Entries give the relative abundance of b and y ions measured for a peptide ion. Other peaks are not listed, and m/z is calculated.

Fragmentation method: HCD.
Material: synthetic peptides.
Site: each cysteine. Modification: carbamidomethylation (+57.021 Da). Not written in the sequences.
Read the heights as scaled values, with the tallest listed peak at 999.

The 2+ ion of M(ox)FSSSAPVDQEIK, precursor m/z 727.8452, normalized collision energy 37
147.113	207	y1
260.197	241	y2
295.111	999	b2
382.143	258	b3
389.239	103	y3
414.727	69	y7++
469.175	34	b4
517.298	327	y4
632.325	362	y5
731.393	86	y6
828.446	947	y7
899.483	172	y8
986.515	138	y9
1073.547	172	y10
1160.579	207	y11
1307.648	17	y12

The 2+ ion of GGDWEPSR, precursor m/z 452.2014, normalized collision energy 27
115.050	70	b2
175.119	70	y1
230.077	120	b3
262.151	20	y2
337.666	90	y5++
359.204	999	y3
416.156	70	b4
488.246	569	y4
545.199	70	b5
674.326	250	y5
789.353	50	y6

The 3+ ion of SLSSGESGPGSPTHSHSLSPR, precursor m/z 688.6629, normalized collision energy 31
175.119	80	y1
201.123	589	b2
272.172	130	y2
288.155	150	b3
359.204	110	y3
460.738	80	y8++
472.288	40	y4
511.262	50	y9++
559.320	130	y5
559.789	310	y10++
561.251	40	b6
603.305	140	y11++
631.815	90	y12++
641.289	30	b14++
680.342	999	y13++
696.379	120	y6
708.853	609	y14++
752.369	859	y15++
783.411	270	y7
816.890	210	y16++
845.401	509	y17++
888.917	400	y18++
920.470	100	y8
932.433	739	y19++
1118.570	370	y10
1205.602	40	y11

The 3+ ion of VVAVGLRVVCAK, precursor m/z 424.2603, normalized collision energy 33
147.113	230	y1
199.144	190	b2
218.150	160	y2
270.181	40	b3
378.181	130	y3
423.255	10	y7++
451.766	150	y8++
477.249	30	y4
501.300	260	y9++
536.818	999	y10++
576.317	30	y5
586.353	270	y11++
695.456	130	b7
732.419	30	y6
794.525	20	b8
845.503	10	y7
902.524	270	y8
1001.592	70	y9
1072.630	20	y10

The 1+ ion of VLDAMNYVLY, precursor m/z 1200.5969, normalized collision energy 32
213.160	190	b2
295.165	90	y2
328.187	480	b3
399.224	519	b4
530.264	260	b5
644.307	390	b6
807.371	999	b7
906.439	230	b8

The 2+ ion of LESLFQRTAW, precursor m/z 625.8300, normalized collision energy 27
205.097	270	y1
243.134	569	b2
276.134	100	y2
330.166	270	b3
331.174	20	y5++
377.182	10	y3
404.709	50	y6++
443.250	40	b4
461.251	10	y7++
488.267	30	b8++
504.767	40	y8++
523.785	30	b9++
533.283	180	y4
569.288	20	y9++
590.318	20	b5
661.342	330	y5
808.410	719	y6
874.478	50	b7
921.494	190	y7
975.526	90	b8
1008.526	999	y8
1046.563	260	b9
1137.569	110	y9

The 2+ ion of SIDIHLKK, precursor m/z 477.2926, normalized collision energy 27
147.113	154	y1
201.123	307	b2
275.208	77	y2
316.150	198	b3
319.721	22	y5++
377.235	176	y6++
388.292	77	y3
433.777	121	y7++
525.351	176	y4
566.293	99	b5
638.435	165	y5
679.377	110	b6
753.462	999	y6
807.472	66	b7
866.546	22	y7

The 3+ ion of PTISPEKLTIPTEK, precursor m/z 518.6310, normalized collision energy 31
147.113	150	y1
199.108	420	b2
237.632	30	y4++
276.155	90	y2
312.192	70	b3
377.203	70	y3
399.224	220	b4
401.239	20	y7++
433.753	90	b8++
465.287	90	y8++
474.256	999	y4
484.277	60	b9++
496.277	40	b5
529.808	20	y9++
540.819	20	b10++
578.335	500	y10++
587.340	180	y5
621.851	480	y11++
625.319	180	b6
678.393	280	y12++
688.388	450	y6
728.917	450	y13++
753.414	100	b7
801.472	280	y7
866.498	20	b8
929.567	60	y8
967.546	40	b9
1058.609	20	y9
1080.630	20	b10
1155.662	60	y10
1242.694	30	y11